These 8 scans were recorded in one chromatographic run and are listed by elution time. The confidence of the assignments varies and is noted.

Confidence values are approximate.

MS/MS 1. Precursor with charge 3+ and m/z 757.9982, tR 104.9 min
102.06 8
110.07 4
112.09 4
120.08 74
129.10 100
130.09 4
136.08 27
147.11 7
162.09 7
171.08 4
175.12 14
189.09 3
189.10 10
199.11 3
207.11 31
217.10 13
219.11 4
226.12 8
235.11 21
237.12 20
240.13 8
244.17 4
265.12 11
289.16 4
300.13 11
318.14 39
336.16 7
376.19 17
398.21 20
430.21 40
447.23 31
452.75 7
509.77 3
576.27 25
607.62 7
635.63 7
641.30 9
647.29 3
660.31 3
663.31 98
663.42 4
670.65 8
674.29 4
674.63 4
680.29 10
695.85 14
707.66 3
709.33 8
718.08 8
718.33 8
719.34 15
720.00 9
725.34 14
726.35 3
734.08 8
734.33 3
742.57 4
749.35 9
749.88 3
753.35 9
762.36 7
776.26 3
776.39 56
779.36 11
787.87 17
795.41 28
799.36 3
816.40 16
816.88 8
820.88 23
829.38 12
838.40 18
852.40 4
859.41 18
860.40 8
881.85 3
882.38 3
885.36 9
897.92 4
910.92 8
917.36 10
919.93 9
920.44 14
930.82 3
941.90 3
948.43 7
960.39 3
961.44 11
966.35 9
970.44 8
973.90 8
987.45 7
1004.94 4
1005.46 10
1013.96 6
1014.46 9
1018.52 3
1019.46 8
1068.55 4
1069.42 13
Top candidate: FSTYTS[Phospho]DKDENKLSEASGGR
Probability: 95%
Precursor mass error: +1.5 ppm
Assignments: 102.06 E immonium; 112.09 R-NH3 immonium; 120.08 F immonium; 136.08 Y immonium; 171.08 internal ST-H2O; 175.12 y1+; 189.09 internal ST; 207.11 a2+; 217.10 b2-H2O+; 235.11 b2+; 237.12 internal TY-CO; 265.12 internal TY; 289.16 y3+; 318.14 b3-H2O+; 336.16 b3+; 376.19 y4+; 430.21 y5-NH3+; 447.23 y5+; 452.75 y9++; 509.77 y10++; 576.27 y6+; 663.31 y7+; 695.85 y13++; 725.34 precursor-H3PO4+++; 776.39 y8+; 787.87 y15-H3PO4++; 838.40 y16-H3PO4++; 919.93 y17-H3PO4++; 920.44 y17-H3PO4++ M+1; 970.44 y18-H3PO4++

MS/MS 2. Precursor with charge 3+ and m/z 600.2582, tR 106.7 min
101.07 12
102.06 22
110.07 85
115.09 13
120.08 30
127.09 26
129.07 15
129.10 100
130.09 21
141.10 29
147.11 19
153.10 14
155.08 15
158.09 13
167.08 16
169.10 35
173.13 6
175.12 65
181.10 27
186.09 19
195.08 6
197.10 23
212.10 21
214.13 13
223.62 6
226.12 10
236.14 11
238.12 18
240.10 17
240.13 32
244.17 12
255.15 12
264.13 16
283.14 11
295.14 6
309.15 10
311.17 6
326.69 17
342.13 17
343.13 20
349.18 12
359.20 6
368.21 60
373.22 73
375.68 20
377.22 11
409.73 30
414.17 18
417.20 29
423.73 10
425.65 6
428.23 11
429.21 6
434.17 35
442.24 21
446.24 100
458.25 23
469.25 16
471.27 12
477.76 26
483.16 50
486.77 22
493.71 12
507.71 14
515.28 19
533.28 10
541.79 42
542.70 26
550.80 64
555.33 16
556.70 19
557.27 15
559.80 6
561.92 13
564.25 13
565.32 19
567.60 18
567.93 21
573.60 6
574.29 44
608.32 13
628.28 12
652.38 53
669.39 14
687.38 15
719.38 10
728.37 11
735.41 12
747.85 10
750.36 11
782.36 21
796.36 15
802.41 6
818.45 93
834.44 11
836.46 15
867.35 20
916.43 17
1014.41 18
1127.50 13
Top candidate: HS[Phospho]MREEDFIQPSSR
Probability: 99%
Precursor mass error: +1.2 ppm | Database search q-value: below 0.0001
Assignments: 101.07 Q immonium; 102.06 E immonium; 110.07 H immonium; 120.08 F immonium; 158.09 y1-NH3+; 175.12 y1+; 223.62 y4++; 349.18 y3+; 425.65 b6++; 428.23 y4-H2O+; 429.21 y4-NH3+; 434.17 b7-H3PO4++; 446.24 y4+; 483.16 b7++; 507.71 b8-H3PO4++; 556.70 b8++; 557.27 y5-NH3+; 564.25 b9-H3PO4++; 567.60 precursor-H3PO4+++; 567.93 precursor-H3PO4+++ M+1; 574.29 y5+; 628.28 b10-H3PO4++; 687.38 y6+; 747.85 y12++; 782.36 y13-H3PO4++; 834.44 y7+; 867.35 b7-H3PO4+; 1014.41 b8-H3PO4+; 1127.50 b9-H3PO4+

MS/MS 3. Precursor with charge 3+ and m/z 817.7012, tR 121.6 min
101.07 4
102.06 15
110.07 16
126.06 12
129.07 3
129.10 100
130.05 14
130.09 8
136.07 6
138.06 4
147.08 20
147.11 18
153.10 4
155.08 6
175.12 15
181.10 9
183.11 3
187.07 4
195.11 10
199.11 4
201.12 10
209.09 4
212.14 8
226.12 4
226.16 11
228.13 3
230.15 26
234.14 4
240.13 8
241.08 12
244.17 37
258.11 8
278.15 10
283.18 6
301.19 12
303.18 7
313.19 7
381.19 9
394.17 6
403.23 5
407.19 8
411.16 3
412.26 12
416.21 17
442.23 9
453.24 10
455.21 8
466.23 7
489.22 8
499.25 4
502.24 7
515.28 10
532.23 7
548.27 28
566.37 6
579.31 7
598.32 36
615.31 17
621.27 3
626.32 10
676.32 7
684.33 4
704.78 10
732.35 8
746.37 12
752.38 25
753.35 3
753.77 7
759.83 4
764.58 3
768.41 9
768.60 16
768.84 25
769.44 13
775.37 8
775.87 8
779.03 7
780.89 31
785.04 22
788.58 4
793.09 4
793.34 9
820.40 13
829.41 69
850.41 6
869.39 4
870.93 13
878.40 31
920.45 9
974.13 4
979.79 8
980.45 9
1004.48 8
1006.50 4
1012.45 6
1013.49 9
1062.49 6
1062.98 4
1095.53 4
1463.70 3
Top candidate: TKADVT[Phospho]PPPDGSTTHNLEVS[Phospho]PK
Probability: 99%
Precursor mass error: +2.0 ppm | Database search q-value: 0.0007
Assignments: 102.06 E immonium; 110.07 H immonium; 129.10 y1-H2O+; 130.09 y1-NH3+; 147.11 y1+; 212.14 b2-H2O+; 226.16 y2-H2O+; 230.15 b2+; 244.17 y2+; 283.18 b3-H2O+; 301.19 b3+; 313.19 y3-H3PO4+; 407.19 internal PPPD; 411.16 y3+; 412.26 y4-H3PO4+; 416.21 b4+; 453.24 y8-H3PO4++; 502.24 y8++; 515.28 b5+; 598.32 b6-H3PO4+; 621.27 y5-H2O+; 626.32 y12-H3PO4++; 732.35 y14-H3PO4++; 768.41 y7-H3PO4+; 780.89 y15-H3PO4++; 785.04 precursor-H3PO4+++; 793.34 b7+; 829.41 y16-H3PO4++; 869.39 y16-H2O++; 878.40 y16++; 1012.45 b19-NH3++; 1062.49 y20-H3PO4++; 1463.70 y14-H3PO4+

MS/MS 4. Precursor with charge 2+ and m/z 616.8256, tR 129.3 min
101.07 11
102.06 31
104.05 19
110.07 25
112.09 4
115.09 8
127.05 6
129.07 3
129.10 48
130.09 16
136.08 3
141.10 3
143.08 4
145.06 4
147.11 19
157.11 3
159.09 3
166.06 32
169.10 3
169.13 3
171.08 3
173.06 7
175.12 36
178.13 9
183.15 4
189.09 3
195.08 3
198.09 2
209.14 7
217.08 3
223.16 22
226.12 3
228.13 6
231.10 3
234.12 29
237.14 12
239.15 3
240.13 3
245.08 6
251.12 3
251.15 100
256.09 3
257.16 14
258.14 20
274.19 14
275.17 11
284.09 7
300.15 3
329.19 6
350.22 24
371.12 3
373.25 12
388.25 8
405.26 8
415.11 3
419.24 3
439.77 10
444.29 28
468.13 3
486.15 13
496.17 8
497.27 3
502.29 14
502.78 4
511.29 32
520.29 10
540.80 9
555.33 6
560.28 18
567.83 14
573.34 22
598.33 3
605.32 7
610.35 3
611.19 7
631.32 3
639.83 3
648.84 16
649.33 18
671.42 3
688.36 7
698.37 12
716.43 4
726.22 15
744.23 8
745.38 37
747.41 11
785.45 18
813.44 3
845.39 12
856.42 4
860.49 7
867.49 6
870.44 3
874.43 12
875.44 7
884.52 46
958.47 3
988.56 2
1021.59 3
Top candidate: LHVS[Phospho]TINLQK
Probability: 98%
Precursor mass error: +3.3 ppm | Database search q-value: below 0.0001
Assignments: 101.07 Q immonium; 110.07 H immonium; 129.10 y1-H2O+; 130.09 y1-NH3+; 147.11 y1+; 223.16 a2+; 251.15 b2+; 257.16 y2-H2O+; 258.14 y2-NH3+; 275.17 y2+; 350.22 b3+; 388.25 y3+; 419.24 b4-H3PO4+; 502.29 y4+; 511.29 y9-H3PO4++; 520.29 b5-H3PO4+; 560.28 y9++; 567.83 precursor-H3PO4++; 716.43 y6+; 747.41 b7-H3PO4+; 785.45 y7-H3PO4+; 845.39 b7+; 860.49 b8-H3PO4+; 884.52 y8-H3PO4+; 958.47 b8+; 988.56 b9-H3PO4+; 1021.59 y9-H3PO4+

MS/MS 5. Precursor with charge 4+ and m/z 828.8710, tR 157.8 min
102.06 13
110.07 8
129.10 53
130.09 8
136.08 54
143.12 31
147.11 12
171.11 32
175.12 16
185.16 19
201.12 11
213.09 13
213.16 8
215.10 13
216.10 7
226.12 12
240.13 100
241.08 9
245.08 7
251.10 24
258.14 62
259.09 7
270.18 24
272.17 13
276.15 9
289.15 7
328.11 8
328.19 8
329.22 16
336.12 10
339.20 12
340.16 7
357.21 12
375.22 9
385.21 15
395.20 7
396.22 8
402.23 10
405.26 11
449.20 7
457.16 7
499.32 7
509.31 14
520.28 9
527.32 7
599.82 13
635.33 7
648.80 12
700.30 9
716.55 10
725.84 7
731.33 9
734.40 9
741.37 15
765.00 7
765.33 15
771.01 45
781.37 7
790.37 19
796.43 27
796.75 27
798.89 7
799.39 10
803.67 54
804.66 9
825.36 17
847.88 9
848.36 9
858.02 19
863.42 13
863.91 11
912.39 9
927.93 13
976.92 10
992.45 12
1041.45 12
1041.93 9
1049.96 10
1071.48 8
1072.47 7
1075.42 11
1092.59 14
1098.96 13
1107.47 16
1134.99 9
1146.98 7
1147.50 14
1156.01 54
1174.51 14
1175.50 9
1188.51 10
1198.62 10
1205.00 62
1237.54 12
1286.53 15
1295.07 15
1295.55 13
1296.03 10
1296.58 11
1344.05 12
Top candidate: GSLVGLVDYPDDEEEDEEEESS[Phospho]PRKRPR
Probability: 75%
Alternative assignments: GSLVGLVDYPDDEEEDEEEES[Phospho]SPRKRPR (prob. 20%)
Assignments for the first candidate: 102.06 E immonium; 136.08 Y immonium; 143.12 internal GL-CO; 171.11 internal GL; 175.12 y1+; 185.16 internal LV-CO; 201.12 internal SL; 213.09 internal PD; 213.16 internal LV; 215.10 internal VD; 240.13 b3-H2O+; 241.08 internal EE-H2O; 245.08 internal DE; 258.14 b3+; 259.09 internal EE; 270.18 internal LVG; 272.17 y2+; 328.11 internal PDD; 328.19 internal LVD; 329.22 a4+; 339.20 b4-H2O+; 357.21 b4+; 385.21 internal GLVD; 396.22 b5-H2O+; 405.26 y6++; 457.16 internal PDDE; 499.32 a6+; 509.31 b6-H2O+; 527.32 b6+; 725.84 y11++; 741.37 y12-H3PO4++; 781.37 y12-H2O++; 790.37 y12++; 798.89 y13-H3PO4++; 799.39 y13-H3PO4++ M+1; 803.67 y19+++; 847.88 y13++; 858.02 y20+++; 863.42 y14-H3PO4++; 912.39 y14++; 927.93 y15-H3PO4++; 976.92 y15++; 992.45 y16-H3PO4++; 1041.45 y16++; 1049.96 y17-H3PO4++; 1098.96 y17++; 1107.47 y18-H3PO4++; 1156.01 y19-H3PO4++; 1205.00 y19++; 1237.54 y20-H3PO4++; 1286.53 y20++; 1344.05 y21++

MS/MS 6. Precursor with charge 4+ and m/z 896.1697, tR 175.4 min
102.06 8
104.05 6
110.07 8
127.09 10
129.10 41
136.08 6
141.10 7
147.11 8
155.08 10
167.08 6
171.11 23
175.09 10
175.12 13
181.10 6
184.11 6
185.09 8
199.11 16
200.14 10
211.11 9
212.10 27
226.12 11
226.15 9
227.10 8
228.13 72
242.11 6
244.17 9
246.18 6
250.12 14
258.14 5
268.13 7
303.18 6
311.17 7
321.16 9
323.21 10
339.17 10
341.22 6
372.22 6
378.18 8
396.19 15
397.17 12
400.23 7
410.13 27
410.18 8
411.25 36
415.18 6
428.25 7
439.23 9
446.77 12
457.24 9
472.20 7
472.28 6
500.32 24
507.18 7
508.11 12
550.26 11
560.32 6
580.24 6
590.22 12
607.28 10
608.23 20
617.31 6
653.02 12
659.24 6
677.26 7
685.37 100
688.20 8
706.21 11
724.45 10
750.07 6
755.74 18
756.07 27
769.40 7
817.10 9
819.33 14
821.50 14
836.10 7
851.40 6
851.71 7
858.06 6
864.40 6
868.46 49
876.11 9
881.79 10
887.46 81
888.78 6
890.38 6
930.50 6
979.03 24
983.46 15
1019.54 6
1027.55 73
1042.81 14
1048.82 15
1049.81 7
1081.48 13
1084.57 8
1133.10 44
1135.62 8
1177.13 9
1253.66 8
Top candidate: [Gln->pyro-Glu]-QNS[Phospho]DPTSEGPGPSPNPPAWVRPDNEAPPKVPQR
Probability: 98%
Precursor mass error: +3.5 ppm | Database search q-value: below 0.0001
Assignments: 102.06 E immonium; 127.09 internal GP-CO; 155.08 internal GP; 167.08 internal PS-H2O; 171.11 internal PT-CO; 175.12 y1+; 181.10 internal PT-H2O; 184.11 internal PN-CO; 185.09 internal PS; 199.11 internal PT; 212.10 internal PN; 226.12 internal PQ; 226.15 internal PK; 242.11 internal GPS; 303.18 y2+; 323.21 internal PPK; 339.17 internal PGPS; 396.19 internal PSPN; 400.23 y3+; 410.13 b4-H3PO4+; 411.25 y7++; 415.18 internal PTSE; 446.77 y8++; 472.20 internal PTSEG; 508.11 b4+; 550.26 internal PGPSPN; 608.23 b6-H3PO4+; 653.02 y17+++; 685.37 y18+++; 688.20 b6-H2O+; 706.21 b6+; 724.45 y6+; 755.74 y20+++; 756.07 y20+++ M+1; 817.10 y22+++; 821.50 y7+; 836.10 y23+++; 868.46 y24+++; 887.46 y25+++; 930.50 y16++; 979.03 y17++; 1027.55 y18++; 1084.57 y19++; 1133.10 y20++; 1135.62 y10+

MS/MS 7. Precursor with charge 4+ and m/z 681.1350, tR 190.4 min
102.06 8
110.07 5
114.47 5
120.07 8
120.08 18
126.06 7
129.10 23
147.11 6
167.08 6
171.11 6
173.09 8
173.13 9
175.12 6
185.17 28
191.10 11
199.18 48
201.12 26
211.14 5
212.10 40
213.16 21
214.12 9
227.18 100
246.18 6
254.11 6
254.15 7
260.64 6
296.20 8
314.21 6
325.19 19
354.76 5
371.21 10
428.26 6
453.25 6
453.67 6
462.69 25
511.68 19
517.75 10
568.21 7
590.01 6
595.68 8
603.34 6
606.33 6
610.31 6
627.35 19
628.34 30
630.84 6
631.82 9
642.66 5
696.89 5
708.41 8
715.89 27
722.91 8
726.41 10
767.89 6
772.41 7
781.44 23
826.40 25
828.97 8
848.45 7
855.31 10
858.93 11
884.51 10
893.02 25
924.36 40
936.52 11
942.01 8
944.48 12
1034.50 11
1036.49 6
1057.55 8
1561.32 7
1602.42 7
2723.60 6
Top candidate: VTIAQGGVLPNIQAVLLPKKT[Phospho]ESHK
Probability: 75%
Alternative assignments: VTIAQGGVLPNIQAVLLPKKTES[Phospho]HK (prob. 10%)
Assignments for the first candidate: 102.06 E immonium; 110.07 H immonium; 129.10 y1-H2O+; 147.11 y1+; 173.13 a2+; 201.12 b2+; 214.12 internal GGV; 296.20 b3-H2O+; 314.21 b3+; 325.19 internal LPN; 371.21 y3+; 453.25 internal PNIQ; 517.75 y8++; 610.31 b7-NH3+; 627.35 b7+; 628.34 y16+++; 630.84 y10++; 708.41 b8-H2O+; 715.89 y12++; 726.41 b8+; 893.02 y16-H3PO4++; 936.52 y8-H3PO4+; 942.01 y16++; 1034.50 y8+

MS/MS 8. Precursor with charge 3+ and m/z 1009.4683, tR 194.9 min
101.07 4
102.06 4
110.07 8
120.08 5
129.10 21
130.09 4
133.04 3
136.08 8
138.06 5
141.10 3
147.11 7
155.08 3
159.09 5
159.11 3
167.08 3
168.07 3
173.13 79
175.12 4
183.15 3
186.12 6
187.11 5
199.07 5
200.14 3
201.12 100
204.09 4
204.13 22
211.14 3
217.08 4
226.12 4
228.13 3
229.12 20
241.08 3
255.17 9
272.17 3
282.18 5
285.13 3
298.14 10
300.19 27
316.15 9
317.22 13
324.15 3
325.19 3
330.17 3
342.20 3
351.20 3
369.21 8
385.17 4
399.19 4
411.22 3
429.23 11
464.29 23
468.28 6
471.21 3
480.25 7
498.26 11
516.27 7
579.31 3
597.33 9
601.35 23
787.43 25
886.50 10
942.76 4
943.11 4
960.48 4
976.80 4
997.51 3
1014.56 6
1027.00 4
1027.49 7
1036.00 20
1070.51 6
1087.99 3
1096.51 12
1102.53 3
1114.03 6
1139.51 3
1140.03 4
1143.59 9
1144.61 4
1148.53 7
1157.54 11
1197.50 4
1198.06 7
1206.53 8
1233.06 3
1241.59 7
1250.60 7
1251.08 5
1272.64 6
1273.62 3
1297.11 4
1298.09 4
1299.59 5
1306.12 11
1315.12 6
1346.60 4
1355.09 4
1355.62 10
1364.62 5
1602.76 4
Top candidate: SLVESVSSS[Phospho]PNKESNEEEQVWHFLGK
Probability: 95%
Precursor mass error: +4.1 ppm
Assignments: 101.07 Q immonium; 102.06 E immonium; 110.07 H immonium; 120.08 F immonium; 129.10 y1-H2O+; 130.09 y1-NH3+; 147.11 y1+; 159.09 W immonium; 159.11 y3++; 173.13 a2+; 186.12 y2-H2O+; 187.11 y2-NH3+; 199.07 internal ES-H2O; 200.14 internal QV-CO; 201.12 b2+; 204.13 y2+; 217.08 internal ES; 228.13 internal QV; 229.12 internal VE; 282.18 b3-H2O+; 285.13 internal HF; 298.14 internal VES-H2O; 300.19 b3+; 316.15 internal VES; 317.22 y3+; 324.15 internal WH; 342.20 internal LVE; 411.22 b4-H2O+; 429.23 b4+; 464.29 y4+; 471.21 internal WHF; 498.26 b5-H2O+; 516.27 b5+; 597.33 b6-H2O+; 601.35 y5+; 787.43 y6+; 886.50 y7+; 942.76 y24+++; 976.80 precursor-H3PO4+++; 1027.49 y17-NH3++; 1036.00 y17++; 1070.51 y18-H3PO4++; 1114.03 y19-H3PO4++; 1143.59 y9+; 1157.54 y20-H3PO4++; 1206.53 y20++; 1233.06 b22-H3PO4++; 1250.60 y22-H3PO4++; 1272.64 y10+; 1299.59 y22++; 1315.12 y23-H3PO4++; 1355.09 y23-H2O++; 1602.76 y13+

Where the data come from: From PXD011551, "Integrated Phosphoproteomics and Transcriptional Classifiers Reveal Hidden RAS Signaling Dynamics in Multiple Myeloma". The sample material stems from Homo sapiens. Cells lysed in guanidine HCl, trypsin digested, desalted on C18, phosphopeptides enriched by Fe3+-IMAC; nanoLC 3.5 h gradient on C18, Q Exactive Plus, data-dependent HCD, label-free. The peptides result from digestion with trypsin. Data were collected with HCD fragmentation on Q Exactive Plus.